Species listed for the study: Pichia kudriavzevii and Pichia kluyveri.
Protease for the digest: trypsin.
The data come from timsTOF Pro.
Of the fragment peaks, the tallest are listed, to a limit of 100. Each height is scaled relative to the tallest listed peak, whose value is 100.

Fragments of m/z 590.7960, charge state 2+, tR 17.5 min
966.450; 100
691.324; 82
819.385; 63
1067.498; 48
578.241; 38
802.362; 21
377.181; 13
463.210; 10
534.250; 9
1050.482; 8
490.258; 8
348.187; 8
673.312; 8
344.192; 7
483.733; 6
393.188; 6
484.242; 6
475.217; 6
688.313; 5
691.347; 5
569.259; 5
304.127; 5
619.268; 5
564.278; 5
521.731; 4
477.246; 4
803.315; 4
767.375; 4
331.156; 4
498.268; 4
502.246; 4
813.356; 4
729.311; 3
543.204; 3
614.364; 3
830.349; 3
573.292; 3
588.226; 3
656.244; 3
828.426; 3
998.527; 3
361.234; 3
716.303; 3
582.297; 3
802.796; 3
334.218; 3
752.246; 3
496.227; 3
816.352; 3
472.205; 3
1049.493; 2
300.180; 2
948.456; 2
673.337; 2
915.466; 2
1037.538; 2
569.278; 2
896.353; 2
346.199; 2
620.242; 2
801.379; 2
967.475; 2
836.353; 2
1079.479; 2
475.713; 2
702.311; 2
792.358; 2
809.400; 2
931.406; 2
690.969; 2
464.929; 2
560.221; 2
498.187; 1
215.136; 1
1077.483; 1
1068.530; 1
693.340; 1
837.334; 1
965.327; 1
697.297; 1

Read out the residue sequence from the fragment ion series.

Precursor neutral mass is 1179.577 Da (m/z 590.7960, charge state 2+).

y series read C-terminus first; origin at water plus a proton (19.018):
y ion 348.187: +329.169 = an unassigned stretch
y ion 463.210: +115.023 = D
y ion 578.241: +115.031 = D
y ion 691.324: +113.083 = L/I
y ion 819.385: +128.061 = Q
y ion 966.450: +147.065 = F
y ion 1067.498: +101.048 = T
Spacing between the final y ion and MH+: 113.09 = L/I

b-ion series, N-terminus onward, starting at 1.007 (a proton):
b2 215.136: +214.129 = a gap that could be L/I + T
b4 490.258: +275.122 = a gap that could be F + Q, or K + M(+15.99)

That gives LTFQLDD<329.169>; these steps do not settle the rest. L = Leu or Ile.

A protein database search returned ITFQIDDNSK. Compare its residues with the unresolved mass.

The gap of 329.169 is NSK, calculated 329.170.
Total: 1179.577 Da calculated, 1179.577 Da from the precursor.

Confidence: secure
Assignments:
b(2)	215.136
y(3)-NH3	331.156
a(3)	334.218
b(3)-H2O	344.192
y(3)	348.187
int. TFQ	377.181
y(4)	463.210
int. QIDD	472.205
y(8)-NH3++	475.217
y(8)++	483.733
b(4)	490.258
y(9)++	534.250
y(5)-H2O	560.221
y(5)	578.241
y(6)-H2O	673.312
y(6)	691.324
y(7)-H2O	801.379
y(7)-NH3	802.362
y(7)	819.385
y(8)-H2O	948.456
y(8)	966.450
y(9)-H2O	1049.493
y(9)-NH3	1050.482
y(9)	1067.498